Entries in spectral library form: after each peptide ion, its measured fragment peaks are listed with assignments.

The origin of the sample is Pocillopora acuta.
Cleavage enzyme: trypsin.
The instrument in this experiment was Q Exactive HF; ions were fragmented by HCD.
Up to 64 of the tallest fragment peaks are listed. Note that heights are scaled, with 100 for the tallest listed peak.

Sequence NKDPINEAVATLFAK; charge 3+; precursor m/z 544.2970
[120.08,68] <F immonium>
[129.10,48] <y1-H2O>
[130.09,15] <y1-NH3>
[131.12,12]
[136.08,33]
[143.12,78]
[147.11,27] <y1>
[163.11,23]
[171.11,45]
[173.13,21]
[175.12,29]
[183.15,17]
[185.13,11]
[197.13,10] <int TL-H2O>
[201.12,20] <y2-NH3>
[215.14,18] <int TL>
[218.15,23] <y2>
[226.08,13] <int NE-H2O>
[226.12,14] <b2-NH3>
[229.12,14]
[242.15,19] <int AVA>
[243.15,13] <b2>
[244.09,28] <int NE>
[251.07,13]
[268.17,14]
[270.66,20]
[285.13,12]
[315.13,11] <int NEA>
[333.19,16]
[340.16,12] <b3-H2O>
[358.17,31] <b3>
[358.70,35]
[365.22,39] <y3>
[406.20,25] <b7^2>
[432.26,28]
[433.25,12]
[446.27,32]
[455.23,16] <b4>
[478.30,20] <y4>
[481.26,22]
[509.25,31]
[526.22,18]
[527.30,10]
[559.36,32]
[568.31,36] <b5>
[579.33,85]
[650.39,100] <y6>
[656.32,11]
[665.33,12] <b6-NH3>
[672.44,19]
[682.35,24] <b6>
[716.39,17]
[731.45,14] <y7-H2O>
[749.46,72] <y7>
[787.47,29]
[788.48,11]
[811.39,22] <b7>
[820.50,30] <y8>
[843.53,15]
[844.54,31]
[865.41,15] <b8-NH3>
[882.43,25] <b8>
[916.51,59]
[949.53,11] <y9>
Probability correct: 99%

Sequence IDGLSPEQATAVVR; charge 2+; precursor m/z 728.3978
[110.07,15]
[120.08,17]
[129.10,85]
[130.09,16]
[136.08,42]
[147.11,28]
[157.10,10]
[173.13,10]
[175.12,24] <y1>
[185.09,11]
[187.14,9]
[201.12,17] <a2>
[221.10,16]
[229.12,15] <b2>
[231.08,10]
[249.09,58]
[258.15,11] <a3>
[260.20,15]
[272.17,13]
[276.17,10]
[286.14,39] <b3>
[304.11,12]
[331.24,11]
[332.13,33]
[350.14,15]
[355.16,19] <int PEQ>
[371.23,14]
[373.17,10] <int DGLS>
[445.21,12]
[459.26,14]
[474.22,9]
[485.77,19] <y9^2>
[494.30,17]
[586.81,14]
[589.30,11]
[616.38,10] <y6>
[678.35,11]
[695.90,21]
[719.40,12]
[744.44,17] <y7>
[764.40,12]
[771.44,13]
[791.42,10]
[835.43,18]
[858.47,38]
[873.49,9] <y8>
[922.47,52]
[929.51,47]
[961.51,22]
[970.53,100] <y9>
[991.50,11]
[993.50,59]
[1042.59,24]
[1044.51,10]
[1057.56,50] <y10>
[1062.59,14]
[1106.59,26]
[1126.58,17]
[1127.60,11]
[1143.64,19]
[1161.66,10]
[1172.61,13]
[1195.61,9]
[1207.64,18]
Probability correct: 90%

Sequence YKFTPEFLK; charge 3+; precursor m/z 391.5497
[84.04,9] <E-H2O immonium>
[84.08,50] <K-NH3 immonium>
[86.10,100] <L/I immonium>
[87.06,4]
[88.04,6]
[102.06,12] <E immonium>
[110.07,15]
[119.05,4]
[120.08,79] <F immonium>
[129.10,54] <y1-H2O>
[130.09,22] <y1-NH3>
[136.08,54] <Y immonium>
[140.14,3]
[143.12,3]
[147.04,4]
[147.11,40] <y1>
[149.02,24]
[157.13,6]
[167.03,5]
[169.13,5]
[173.13,6]
[175.12,16]
[183.15,3]
[185.13,7]
[185.16,5]
[197.13,4]
[199.11,4] <int TP>
[199.18,4]
[201.12,11]
[208.85,3]
[208.87,10]
[221.13,4] <int FT-CO>
[227.10,11] <int PE>
[233.16,8] <int FL-CO>
[235.11,12]
[242.19,4] <y2-H2O>
[244.16,5]
[249.12,4] <int FT>
[256.65,7]
[260.20,16] <y2>
[261.16,4] <int FL>
[277.12,5] <int EF>
[288.20,3]
[292.17,4] <b2>
[304.10,4]
[308.18,5] <y5-H2O^2>
[312.18,4]
[317.18,13] <y5^2>
[349.22,6]
[356.07,7]
[357.07,5]
[374.17,10] <int PEF>
[405.21,10]
[407.26,17] <y3>
[439.23,5] <b3>
[513.35,7]
[518.30,13] <y4-H2O>
[536.21,4]
[536.31,10] <y4>
[540.28,7] <b4>
[577.28,5]
[597.35,8]
[633.36,11] <y5>
[713.46,5]
Probability correct: 99%

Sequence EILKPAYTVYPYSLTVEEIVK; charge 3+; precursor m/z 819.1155
[173.13,16] <int TV-CO>
[175.12,14]
[197.13,10]
[201.12,15] <int TV>
[215.14,36] <a2>
[229.12,9] <int VE>
[233.13,46] <int YP-CO>
[233.16,14]
[237.12,9]
[242.19,11] <int LK>
[243.13,20] <b2>
[249.16,11]
[261.12,28] <int YP>
[330.14,16] <int PYS-H2O>
[332.16,10] <int PAY>
[348.16,20] <int PYS>
[415.19,13]
[488.31,11] <y4>
[494.26,25]
[514.27,14]
[532.28,14] <int PAYTV>
[544.28,12]
[617.35,17] <y5>
[624.85,9]
[630.36,10]
[639.35,21] <y11^2>
[641.33,16]
[642.34,12]
[643.35,13]
[659.32,9]
[660.37,20]
[661.36,12]
[695.34,13] <int PAYTVY>
[716.42,18] <y6>
[720.88,10] <y12^2>
[721.38,11] <y12^2 13C>
[773.47,9]
[817.47,46] <y7>
[823.43,15]
[843.39,13]
[844.40,17]
[880.49,9]
[895.41,10]
[898.51,35] <b8-H2O>
[916.54,54]
[919.44,15]
[920.46,10]
[930.55,23] <y8>
[940.48,9]
[954.47,10]
[997.58,17]
[1006.45,24]
[1007.46,26]
[1015.59,52] <b9>
[1017.58,68] <y9>
[1032.53,14]
[1160.64,9] <b10-H2O>
[1178.65,24] <b10>
[1180.65,38] <y10>
[1248.69,14]
[1259.69,11] <y11-H2O>
[1277.70,100] <y11>
[1323.55,9]
[1440.75,14] <y12>
Probability correct: 99%